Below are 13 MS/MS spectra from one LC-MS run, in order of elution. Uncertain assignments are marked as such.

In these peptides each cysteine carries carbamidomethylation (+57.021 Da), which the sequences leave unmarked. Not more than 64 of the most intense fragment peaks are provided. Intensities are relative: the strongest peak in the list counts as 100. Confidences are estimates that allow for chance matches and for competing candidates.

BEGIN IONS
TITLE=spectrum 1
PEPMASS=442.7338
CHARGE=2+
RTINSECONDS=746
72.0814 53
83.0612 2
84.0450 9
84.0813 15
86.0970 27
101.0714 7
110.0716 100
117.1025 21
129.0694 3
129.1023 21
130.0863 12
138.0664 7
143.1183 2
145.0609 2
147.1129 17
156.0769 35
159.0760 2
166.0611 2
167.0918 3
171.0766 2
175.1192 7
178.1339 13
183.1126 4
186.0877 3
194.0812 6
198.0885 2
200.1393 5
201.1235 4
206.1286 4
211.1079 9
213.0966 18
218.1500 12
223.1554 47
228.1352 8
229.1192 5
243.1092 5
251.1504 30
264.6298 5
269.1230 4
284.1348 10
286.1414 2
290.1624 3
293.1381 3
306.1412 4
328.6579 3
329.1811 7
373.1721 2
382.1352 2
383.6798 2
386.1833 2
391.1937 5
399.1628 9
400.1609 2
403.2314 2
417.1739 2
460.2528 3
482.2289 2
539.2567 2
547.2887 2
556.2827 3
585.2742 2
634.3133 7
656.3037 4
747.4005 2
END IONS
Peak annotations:
y1 +K	147.11
y2 +A	218.15
y4 +GQ	403.23
y5 +G	460.25
y6 +S	547.29
y7 +S	634.31
y8 +L	747.40
b2 +HL	251.15
b5 +SSG	482.23
b6 +G	539.26
y1-H2O	129.10
y1-NH3	130.09
y2-H2O	200.14
y2-NH3	201.12
y3-NH3	329.18
a2	223.16
internal-SG	145.06
internal-GQ	186.09
internal-GGQ	243.11
Imm-Q-NH3	84.05
Imm-K-NH3	84.08
Imm-L/I	86.10
Imm-Q	101.07
Imm-H	110.07
First choice: HLSSGGQAK
Match probability: 0.99
Mods: none
Calculated monoisotopic mass: 883.4512 Da
Share of listed intensity explained: 55%
Protein match: Gamma-crystallin S (Crygs, O35486)
Position in protein: 87-95
Precursor neutral mass: 883.453 Da
Cleavage: one end was not made by the enzyme

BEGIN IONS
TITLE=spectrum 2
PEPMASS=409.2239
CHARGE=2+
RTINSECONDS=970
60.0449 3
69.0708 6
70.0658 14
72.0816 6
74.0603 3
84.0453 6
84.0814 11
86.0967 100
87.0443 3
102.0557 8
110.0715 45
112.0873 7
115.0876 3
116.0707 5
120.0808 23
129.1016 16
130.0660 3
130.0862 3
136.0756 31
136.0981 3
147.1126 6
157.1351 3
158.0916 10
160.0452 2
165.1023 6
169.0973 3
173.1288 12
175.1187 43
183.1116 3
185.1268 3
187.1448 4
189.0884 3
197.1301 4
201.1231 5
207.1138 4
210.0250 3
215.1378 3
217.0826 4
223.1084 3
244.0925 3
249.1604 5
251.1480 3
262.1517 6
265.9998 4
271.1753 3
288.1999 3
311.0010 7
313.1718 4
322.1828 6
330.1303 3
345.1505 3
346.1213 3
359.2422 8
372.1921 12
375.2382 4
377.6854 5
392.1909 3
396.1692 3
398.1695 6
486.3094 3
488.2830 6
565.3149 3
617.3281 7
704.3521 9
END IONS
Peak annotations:
y1 +R	175.12
y2 +L	288.20
y3 +A	359.24
y4 +E	488.28
y5 +E	617.33
y6 +S	704.35
b2 +IS	201.12
y1-NH3	158.09
y2-NH3	271.18
b2-H2O	183.11
a2	173.13
internal-EEA	330.13
internal-SEE	346.12
Imm-S	60.04
Imm-E-H2O	84.05
Imm-L/I	86.10
Imm-E	102.06
Imm-R-NH3	112.09
First choice: ISEEALR
Match probability: 0.35
Other contenders: LSEEAIR, probability 0.35; SLEEALR, probability 0.30
Precursor neutral mass: 816.433 Da

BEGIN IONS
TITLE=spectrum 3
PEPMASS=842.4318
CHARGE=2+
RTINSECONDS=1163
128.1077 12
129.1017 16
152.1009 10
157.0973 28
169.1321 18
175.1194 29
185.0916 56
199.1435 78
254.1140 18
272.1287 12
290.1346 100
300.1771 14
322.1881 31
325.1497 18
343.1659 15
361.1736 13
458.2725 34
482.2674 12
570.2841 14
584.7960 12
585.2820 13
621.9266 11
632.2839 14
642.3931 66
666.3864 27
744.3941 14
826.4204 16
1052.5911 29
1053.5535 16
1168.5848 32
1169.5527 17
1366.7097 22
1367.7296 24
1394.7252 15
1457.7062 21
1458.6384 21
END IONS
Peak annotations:
y3 +PSS	290.13
y4 +A	361.17
y7 +PSS	632.28
y14	1457.71
b6	666.39
b9 +EEK	1052.59
b13	1394.73
y3-H2O	272.13
y4-H2O	343.17
a2	199.14
First choice: (+42.01)-AIPVSREEKPSSAPSS
Match probability: 0.35
Precursor neutral mass: 1682.849 Da

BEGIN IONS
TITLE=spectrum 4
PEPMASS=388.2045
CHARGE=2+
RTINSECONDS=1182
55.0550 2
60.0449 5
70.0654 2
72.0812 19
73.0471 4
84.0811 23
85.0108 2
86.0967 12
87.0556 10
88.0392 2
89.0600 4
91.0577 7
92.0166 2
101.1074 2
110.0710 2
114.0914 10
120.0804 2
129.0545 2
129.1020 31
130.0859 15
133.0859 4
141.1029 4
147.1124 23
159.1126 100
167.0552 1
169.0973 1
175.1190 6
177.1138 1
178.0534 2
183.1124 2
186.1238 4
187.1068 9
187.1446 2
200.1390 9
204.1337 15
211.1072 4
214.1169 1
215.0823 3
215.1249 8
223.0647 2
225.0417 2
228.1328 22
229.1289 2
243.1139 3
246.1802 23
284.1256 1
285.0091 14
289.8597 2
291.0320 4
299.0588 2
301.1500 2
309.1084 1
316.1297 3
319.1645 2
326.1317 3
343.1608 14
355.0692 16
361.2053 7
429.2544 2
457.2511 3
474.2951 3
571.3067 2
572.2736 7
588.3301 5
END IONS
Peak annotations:
y1 +K	147.11
y2 +G	204.13
y3 +D(-18.01)	301.15
b5	572.27
y1-H2O	129.10
y1-NH3	130.09
y2-H2O	186.12
y2-NH3	187.11
y3-NH3	284.13
b2-H2O	243.11
b4-H2O	457.25
Imm-K-NH3	84.08
Imm-L/I	86.10
Imm-K	101.11
First choice: M(+15.99)ITID(-18.01)GK
Match probability: 0.70
Other contenders: M(+15.99)IT(-18.01)IDGK, probability 0.10
Too few site-determining ions to place the modification firmly.
Protein match: Ras-related protein Rab-2A (Rab2a, P53994)
Position in protein: 47-53
Precursor neutral mass: 774.394 Da

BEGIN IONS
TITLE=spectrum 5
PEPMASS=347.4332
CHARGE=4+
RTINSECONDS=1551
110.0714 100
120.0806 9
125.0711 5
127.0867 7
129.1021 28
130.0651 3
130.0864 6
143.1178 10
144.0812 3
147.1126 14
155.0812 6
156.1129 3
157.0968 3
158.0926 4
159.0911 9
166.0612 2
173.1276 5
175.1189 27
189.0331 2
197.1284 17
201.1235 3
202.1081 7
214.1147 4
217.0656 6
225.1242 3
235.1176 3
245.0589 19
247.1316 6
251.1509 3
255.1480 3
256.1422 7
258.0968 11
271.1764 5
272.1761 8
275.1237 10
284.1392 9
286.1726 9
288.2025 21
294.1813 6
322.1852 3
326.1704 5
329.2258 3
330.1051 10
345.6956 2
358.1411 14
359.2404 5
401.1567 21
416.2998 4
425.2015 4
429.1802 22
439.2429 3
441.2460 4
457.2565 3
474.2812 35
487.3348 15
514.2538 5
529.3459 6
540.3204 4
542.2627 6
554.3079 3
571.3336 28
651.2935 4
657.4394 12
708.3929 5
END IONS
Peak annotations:
y1 +R	175.12
y2 +I	288.20
y3 +W	474.28
y4 +P	571.33
y4++	286.17
y5 +H	708.39
b2 +M(+15.99)D(-18.01)	245.06
b3 +I	358.14
b4 +A	429.18
b5 +I	542.26
y1-NH3	158.09
y2-NH3	271.18
y3-NH3	457.26
y4-NH3	554.31
a2	217.07
internal-HP	235.12
internal-HH-CO	247.13
internal-IH	251.15
internal-PW-CO	256.14
internal-HH	275.12
internal-PW	284.14
internal-AIH	322.19
Imm-H	110.07
Imm-W	159.09
First choice: M(+15.99)D(-18.01)IAIHHPWIR
Match probability: 0.90
Mods: oxidation on M1 and dehydration on D2
Calculated monoisotopic mass: 1385.7027 Da
Share of listed intensity explained: 56%
Protein match: Alpha-crystallin B chain (Cryab, P23927)
Position in protein: 1-11
Precursor neutral mass: 1385.704 Da

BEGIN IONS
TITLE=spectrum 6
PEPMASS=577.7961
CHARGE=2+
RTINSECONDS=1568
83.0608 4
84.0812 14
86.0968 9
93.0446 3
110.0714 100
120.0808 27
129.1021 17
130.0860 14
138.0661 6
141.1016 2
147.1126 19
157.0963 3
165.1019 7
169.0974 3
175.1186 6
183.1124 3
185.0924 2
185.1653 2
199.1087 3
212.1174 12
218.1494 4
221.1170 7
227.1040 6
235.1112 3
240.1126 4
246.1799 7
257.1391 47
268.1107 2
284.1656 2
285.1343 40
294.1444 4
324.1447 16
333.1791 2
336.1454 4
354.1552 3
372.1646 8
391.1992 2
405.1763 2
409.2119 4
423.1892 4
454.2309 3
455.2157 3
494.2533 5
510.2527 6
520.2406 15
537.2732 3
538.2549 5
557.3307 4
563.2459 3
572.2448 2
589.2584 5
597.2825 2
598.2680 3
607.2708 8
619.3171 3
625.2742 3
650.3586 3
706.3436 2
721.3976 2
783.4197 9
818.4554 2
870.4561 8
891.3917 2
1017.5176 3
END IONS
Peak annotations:
y1 +K	147.11
y2 +V	246.18
y5 +D(-18.01)LT	557.33
y7 +PE	783.42
y8 +S	870.46
y9 +F	1017.52
b2 +HF	285.13
b3 +S	372.16
b5 +PE	598.27
b8++ +D(-18.01)LT	455.22
y1-H2O	129.10
y1-NH3	130.09
b3-H2O	354.16
b8-H2O	891.39
a2	257.14
internal-SP-CO	157.10
internal-SP	185.09
internal-PE-CO	199.11
internal-PE	227.10
Imm-K-NH3	84.08
Imm-L/I	86.10
Imm-H	110.07
Imm-F	120.08
First choice: HFSPED(-18.01)LTVK
Match probability: 0.70
Other contenders: HFSPEDLT(-18.01)VK, probability 0.15
Too few site-determining ions to place the modification firmly.
Protein match: Alpha-crystallin A chain (Cryaa, P24622)
Position in protein: 102-111
Precursor neutral mass: 1153.578 Da

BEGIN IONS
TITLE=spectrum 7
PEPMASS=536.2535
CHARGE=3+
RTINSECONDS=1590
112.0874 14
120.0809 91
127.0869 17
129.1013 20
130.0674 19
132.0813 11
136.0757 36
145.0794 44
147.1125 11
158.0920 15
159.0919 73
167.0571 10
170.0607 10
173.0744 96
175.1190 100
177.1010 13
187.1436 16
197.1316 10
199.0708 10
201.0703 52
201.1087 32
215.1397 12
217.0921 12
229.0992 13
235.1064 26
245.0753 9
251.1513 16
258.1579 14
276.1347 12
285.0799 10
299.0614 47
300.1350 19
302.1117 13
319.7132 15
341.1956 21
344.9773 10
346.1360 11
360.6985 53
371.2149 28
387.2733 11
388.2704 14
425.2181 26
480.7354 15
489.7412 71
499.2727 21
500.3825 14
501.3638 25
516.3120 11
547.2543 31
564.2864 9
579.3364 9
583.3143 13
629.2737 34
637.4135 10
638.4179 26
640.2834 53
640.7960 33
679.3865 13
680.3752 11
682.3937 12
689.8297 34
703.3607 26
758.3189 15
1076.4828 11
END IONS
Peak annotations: no assignments
First choice: unassigned
Precursor neutral mass: 1605.739 Da

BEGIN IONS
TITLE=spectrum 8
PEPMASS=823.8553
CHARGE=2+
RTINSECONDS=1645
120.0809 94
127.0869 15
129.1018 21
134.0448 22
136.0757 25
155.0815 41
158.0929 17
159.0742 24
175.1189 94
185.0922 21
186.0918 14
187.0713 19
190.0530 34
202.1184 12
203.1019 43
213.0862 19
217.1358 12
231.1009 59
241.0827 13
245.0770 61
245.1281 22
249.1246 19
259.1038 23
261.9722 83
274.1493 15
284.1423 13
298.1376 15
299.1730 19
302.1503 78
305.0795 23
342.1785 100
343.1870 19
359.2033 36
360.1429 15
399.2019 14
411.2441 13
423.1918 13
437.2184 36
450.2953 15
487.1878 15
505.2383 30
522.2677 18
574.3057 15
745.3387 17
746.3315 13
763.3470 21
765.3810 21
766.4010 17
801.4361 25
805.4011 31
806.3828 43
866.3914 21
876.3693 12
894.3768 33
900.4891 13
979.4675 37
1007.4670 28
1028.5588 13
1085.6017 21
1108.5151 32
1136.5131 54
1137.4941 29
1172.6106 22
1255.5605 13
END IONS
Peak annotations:
y1 +D	134.04
b6	763.35
b7 +M	894.38
b8 +I	1007.47
b9 +E	1136.51
y2-H2O	245.08
b2-H2O	241.08
b6-H2O	745.34
b7-H2O	876.37
a2	231.10
a7	866.39
a8	979.47
a9	1108.52
Imm-F	120.08
Imm-Y	136.08
First choice: EEYRGQMIEFTED
Match probability: 0.80
Precursor neutral mass: 1645.696 Da

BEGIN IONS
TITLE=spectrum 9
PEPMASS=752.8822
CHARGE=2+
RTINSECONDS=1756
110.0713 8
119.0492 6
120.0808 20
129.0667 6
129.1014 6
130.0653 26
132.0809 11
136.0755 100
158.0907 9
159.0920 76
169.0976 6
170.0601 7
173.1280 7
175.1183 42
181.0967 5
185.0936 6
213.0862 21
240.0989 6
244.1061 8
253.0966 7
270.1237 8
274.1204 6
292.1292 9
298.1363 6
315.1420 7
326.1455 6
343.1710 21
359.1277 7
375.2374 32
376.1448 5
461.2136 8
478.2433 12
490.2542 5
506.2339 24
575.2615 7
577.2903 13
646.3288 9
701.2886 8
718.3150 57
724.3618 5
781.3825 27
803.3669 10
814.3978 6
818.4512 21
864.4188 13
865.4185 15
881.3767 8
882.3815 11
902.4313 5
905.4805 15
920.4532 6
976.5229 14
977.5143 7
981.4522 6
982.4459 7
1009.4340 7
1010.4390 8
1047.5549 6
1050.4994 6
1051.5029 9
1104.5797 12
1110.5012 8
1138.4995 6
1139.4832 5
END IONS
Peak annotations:
y1 +R	175.12
y7	818.45
y8 +S	905.48
y9 +A	976.52
y10 +A	1047.55
y11 +G	1104.58
y1-NH3	158.09
internal-WGA	315.14
Imm-F	120.08
Imm-W	159.09
First choice: VDWGAASPAIQSFR
Match probability: 0.90
Mods: none
Calculated monoisotopic mass: 1503.7470 Da
Share of listed intensity explained: 25%
Protein match: Gamma-crystallin S (Crygs, O35486)
Position in protein: 161-174
Precursor neutral mass: 1503.750 Da
Cleavage: one end was not made by the enzyme

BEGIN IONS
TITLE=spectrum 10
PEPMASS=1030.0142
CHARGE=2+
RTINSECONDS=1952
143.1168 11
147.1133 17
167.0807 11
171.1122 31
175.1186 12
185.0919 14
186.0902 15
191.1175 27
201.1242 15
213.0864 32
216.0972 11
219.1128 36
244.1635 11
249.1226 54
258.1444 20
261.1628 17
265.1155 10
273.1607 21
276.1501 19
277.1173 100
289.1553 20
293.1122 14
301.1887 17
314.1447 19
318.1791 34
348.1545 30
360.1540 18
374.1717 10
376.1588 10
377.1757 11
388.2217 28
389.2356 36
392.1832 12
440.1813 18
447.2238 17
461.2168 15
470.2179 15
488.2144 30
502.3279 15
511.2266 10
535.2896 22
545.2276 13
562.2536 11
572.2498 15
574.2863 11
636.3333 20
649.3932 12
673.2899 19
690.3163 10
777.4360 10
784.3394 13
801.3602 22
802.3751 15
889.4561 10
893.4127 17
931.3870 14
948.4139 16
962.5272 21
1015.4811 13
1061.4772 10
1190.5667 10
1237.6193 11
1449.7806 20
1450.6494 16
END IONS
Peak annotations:
y1 +K	147.11
y2 +E	276.15
y3 +L	389.24
y4 +I	502.33
y5 +F	649.39
y6 +Q	777.44
y8 +GQ	962.53
b2 +VA	171.11
b3 +F	318.18
b4 +E	447.22
y2-H2O	258.14
a2	143.12
internal-QGQ	314.14
internal-AFE	348.15
internal-PDF	360.15
internal-FEY	440.18
internal-PDFQ	488.21
internal-PDFQGQ	673.29
First choice: VAFEYPDFQGQQFILEK
Match probability: 0.99
Mods: none
Calculated monoisotopic mass: 2058.0098 Da
Share of listed intensity explained: 31%
Protein match: Beta-crystallin A2 (Cryba2, Q9JJV1)
Position in protein: 56-72
Precursor neutral mass: 2058.014 Da
Cleavage: one end was not made by the enzyme

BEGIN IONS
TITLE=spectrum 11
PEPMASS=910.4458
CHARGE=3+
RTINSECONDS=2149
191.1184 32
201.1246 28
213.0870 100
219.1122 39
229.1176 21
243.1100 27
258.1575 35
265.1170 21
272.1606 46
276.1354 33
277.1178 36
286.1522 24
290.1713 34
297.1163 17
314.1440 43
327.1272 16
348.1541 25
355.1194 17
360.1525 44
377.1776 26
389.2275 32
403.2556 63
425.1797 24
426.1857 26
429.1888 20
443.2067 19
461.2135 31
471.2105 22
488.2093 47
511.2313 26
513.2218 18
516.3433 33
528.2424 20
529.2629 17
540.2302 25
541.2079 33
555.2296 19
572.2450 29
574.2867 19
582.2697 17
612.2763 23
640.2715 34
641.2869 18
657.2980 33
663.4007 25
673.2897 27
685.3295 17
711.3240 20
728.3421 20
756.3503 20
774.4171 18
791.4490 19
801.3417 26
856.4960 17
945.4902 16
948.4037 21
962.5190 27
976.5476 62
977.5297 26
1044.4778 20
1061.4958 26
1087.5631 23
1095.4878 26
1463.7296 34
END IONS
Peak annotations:
y2 +E(+14.02)K	290.17
y3 +L	403.26
y4 +I	516.34
y5 +F	663.40
y8 +GQQ	976.55
y12	1463.73
b2 +VE	229.12
b5 +NGA	471.21
b6 +W	657.30
y2-H2O	272.16
y9-NH3	1087.56
b6-NH3	640.27
a2	201.12
internal-NGA	243.11
internal-QGQ	314.14
internal-AFE	348.15
internal-PDF	360.15
internal-NGAW	429.19
internal-FQGQ	461.21
internal-PDFQ	488.21
internal-PDFQGQ	673.29
First choice: VENGAWVAFEYPDFQGQQFILE(+14.02)K
Match probability: 0.40
Precursor neutral mass: 2728.316 Da

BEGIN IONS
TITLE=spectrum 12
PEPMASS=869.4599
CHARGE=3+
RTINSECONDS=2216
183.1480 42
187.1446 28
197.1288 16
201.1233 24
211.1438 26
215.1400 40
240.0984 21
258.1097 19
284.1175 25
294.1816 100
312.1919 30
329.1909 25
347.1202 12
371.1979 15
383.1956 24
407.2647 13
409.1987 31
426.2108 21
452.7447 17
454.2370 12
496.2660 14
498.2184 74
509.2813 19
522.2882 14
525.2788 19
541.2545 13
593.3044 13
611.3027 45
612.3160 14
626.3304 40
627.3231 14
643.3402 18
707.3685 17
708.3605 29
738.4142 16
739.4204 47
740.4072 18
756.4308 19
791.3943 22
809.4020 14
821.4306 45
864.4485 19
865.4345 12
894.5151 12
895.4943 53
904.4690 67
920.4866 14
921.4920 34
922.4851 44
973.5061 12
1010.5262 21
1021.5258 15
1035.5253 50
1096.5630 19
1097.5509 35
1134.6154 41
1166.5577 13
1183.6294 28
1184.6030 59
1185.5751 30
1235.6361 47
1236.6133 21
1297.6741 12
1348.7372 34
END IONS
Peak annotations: no assignments
First choice: no peptide assigned
Precursor neutral mass: 2605.358 Da

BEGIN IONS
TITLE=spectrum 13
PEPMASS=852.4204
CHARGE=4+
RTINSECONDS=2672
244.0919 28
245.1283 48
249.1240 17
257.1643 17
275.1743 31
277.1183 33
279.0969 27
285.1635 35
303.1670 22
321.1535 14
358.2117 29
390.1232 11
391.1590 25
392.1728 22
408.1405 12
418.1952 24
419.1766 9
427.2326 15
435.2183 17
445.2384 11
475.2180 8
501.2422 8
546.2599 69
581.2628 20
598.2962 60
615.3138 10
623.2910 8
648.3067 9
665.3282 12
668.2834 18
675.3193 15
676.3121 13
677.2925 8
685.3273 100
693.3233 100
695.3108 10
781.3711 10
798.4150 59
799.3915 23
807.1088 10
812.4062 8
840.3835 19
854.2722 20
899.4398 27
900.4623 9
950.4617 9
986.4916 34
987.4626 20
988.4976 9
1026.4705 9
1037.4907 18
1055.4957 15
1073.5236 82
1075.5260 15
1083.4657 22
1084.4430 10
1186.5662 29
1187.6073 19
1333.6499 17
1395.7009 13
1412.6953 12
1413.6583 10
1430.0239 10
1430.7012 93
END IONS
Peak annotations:
y3 +YYR	501.24
y4 +P	598.30
y5 +S	685.33
y6 +I	798.42
y8 +ST	986.49
y9 +S	1073.52
b2 +(+42.01)-LF	303.17
b3 +D	418.20
b4 +Q	546.26
b5 +F	693.32
b6 +F	840.38
b8 +GE	1026.47
b9 +G	1083.47
y2-NH3	321.15
y4-NH3	581.26
y9-H2O	1055.50
y12-H2O	1412.70
b2-H2O	285.16
b5-H2O	675.32
a2	275.17
a5	665.33
internal-DQ	244.09
internal-PF	245.13
internal-FE-CO	249.12
internal-FE	277.12
internal-YD	279.10
internal-LPF	358.21
internal-FDQ	391.16
internal-EYD	408.14
First choice: (+42.01)-LFDQFFGEGLFEYDLLPFLSSTISPYYR
Match probability: 0.40
Precursor neutral mass: 3405.652 Da

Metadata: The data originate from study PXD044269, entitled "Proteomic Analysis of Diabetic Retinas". Organism of origin: Mus musculus. Sample conditions: strain: C57BL/6J; material: retina; extract: global proteome (no glycan enrichment). Proteolysis: trypsin. Which instrument and fragmentation? LTQ Orbitrap Velos and HCD.